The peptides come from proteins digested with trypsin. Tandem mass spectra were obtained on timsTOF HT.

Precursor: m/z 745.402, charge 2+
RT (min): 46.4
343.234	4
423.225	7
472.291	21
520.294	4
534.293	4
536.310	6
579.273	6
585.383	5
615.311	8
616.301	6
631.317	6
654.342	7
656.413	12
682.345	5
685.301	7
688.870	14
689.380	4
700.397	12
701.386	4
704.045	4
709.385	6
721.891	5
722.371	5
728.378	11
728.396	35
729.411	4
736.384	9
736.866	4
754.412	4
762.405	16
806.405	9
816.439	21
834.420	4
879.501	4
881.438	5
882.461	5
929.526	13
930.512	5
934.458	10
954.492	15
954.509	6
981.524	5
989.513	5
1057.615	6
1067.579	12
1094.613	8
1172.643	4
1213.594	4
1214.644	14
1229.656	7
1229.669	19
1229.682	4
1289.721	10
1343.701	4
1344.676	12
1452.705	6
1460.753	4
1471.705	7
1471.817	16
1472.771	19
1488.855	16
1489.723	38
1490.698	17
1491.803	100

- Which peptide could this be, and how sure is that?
  RDELTIPEIFEK (confidence 99%)

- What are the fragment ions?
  {"y3": 423.225, "y4": 536.310, "y6": 762.405, "b5": 615.311, "b6": 728.396, "b8": 954.492, "b9": 1067.579, "b9^2": 534.293, "b10": 1214.644, "a6": 700.397}